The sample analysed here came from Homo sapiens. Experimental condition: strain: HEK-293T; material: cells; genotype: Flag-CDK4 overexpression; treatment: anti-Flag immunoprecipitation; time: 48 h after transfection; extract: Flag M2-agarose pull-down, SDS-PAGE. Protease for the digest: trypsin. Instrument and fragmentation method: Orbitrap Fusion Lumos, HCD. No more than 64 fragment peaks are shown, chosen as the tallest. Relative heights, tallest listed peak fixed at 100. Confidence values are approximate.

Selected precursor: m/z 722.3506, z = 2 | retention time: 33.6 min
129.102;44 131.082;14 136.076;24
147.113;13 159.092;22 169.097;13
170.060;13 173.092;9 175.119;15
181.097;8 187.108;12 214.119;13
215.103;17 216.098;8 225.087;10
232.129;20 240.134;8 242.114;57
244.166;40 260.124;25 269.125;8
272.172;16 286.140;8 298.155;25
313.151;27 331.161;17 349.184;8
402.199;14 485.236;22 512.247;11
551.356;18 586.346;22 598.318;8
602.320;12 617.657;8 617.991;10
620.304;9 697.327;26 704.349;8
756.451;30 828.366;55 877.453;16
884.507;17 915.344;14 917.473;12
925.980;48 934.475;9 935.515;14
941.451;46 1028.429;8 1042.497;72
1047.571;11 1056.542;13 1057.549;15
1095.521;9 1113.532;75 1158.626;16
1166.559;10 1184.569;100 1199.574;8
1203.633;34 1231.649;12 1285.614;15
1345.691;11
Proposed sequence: [+57.0215]-TTAATLMNAYSSR
Conf.: likely, 80%
Identified fragments:
129.102;44 [n/a] 131.082;14 [a1] 136.076;24 [imm(Y)]
147.113;13 [n/a] 159.092;22 [n/a] 169.097;13 [n/a]
170.060;13 [n/a] 173.092;9 [internal-TA] 175.119;15 [y1]
181.097;8 [n/a] 187.108;12 [n/a] 214.119;13 [n/a]
215.103;17 [n/a] 216.098;8 [n/a] 225.087;10 [n/a]
232.129;20 [a2] 240.134;8 [n/a] 242.114;57 [b2-18]
244.166;40 [n/a] 260.124;25 [b2] 269.125;8 [n/a]
272.172;16 [n/a] 286.140;8 [n/a] 298.155;25 [n/a]
313.151;27 [b3-18] 331.161;17 [b3] 349.184;8 [y3]
402.199;14 [b4] 485.236;22 [b5-18] 512.247;11 [y4]
551.356;18 [n/a] 586.346;22 [n/a] 598.318;8 [b6-18]
602.320;12 [n/a] 617.657;8 [n/a] 617.991;10 [n/a]
620.304;9 [n/a] 697.327;26 [y6] 704.349;8 [n/a]
756.451;30 [n/a] 828.366;55 [y7] 877.453;16 [n/a]
884.507;17 [n/a] 915.344;14 [n/a] 917.473;12 [n/a]
925.980;48 [n/a] 934.475;9 [n/a] 935.515;14 [n/a]
941.451;46 [y8] 1028.429;8 [n/a] 1042.497;72 [y9]
1047.571;11 [n/a] 1056.542;13 [n/a] 1057.549;15 [n/a]
1095.521;9 [b10] 1113.532;75 [y10] 1158.626;16 [n/a]
1166.559;10 [y11-18] 1184.569;100 [y11] 1199.574;8 [n/a]
1203.633;34 [n/a] 1231.649;12 [n/a] 1285.614;15 [y12]
1345.691;11 [n/a]